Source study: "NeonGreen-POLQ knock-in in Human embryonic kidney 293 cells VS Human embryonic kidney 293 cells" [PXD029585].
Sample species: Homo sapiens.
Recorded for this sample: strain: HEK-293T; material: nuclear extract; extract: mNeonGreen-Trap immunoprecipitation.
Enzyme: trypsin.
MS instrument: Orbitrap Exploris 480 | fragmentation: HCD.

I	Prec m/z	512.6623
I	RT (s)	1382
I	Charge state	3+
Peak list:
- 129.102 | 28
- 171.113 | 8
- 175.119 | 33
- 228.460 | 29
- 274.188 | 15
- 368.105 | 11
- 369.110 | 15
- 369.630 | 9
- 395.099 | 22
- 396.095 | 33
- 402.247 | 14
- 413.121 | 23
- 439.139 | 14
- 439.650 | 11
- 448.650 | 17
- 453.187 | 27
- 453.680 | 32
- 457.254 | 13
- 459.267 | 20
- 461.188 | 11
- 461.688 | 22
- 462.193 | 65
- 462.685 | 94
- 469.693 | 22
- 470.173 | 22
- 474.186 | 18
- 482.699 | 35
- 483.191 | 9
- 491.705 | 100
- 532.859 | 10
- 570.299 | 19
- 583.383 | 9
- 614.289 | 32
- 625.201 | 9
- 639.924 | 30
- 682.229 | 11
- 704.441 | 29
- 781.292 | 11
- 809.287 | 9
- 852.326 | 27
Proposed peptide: KELTLLGKPKRPR (probable, 90%)
Precursor error: -1.3 ppm; Matched intensity: 12%; Backbone bonds with an ion: 5 of 12; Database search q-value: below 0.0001; Taxon: Homo sapiens; Precursor neutral mass: 1534.965 Da; Residues the ladder does not order: L5-P12
Explained peaks:
mz,ion
175.119,y1
532.859,y9²⁺
583.383,y10²⁺
639.924,y11²⁺
704.441,y12²⁺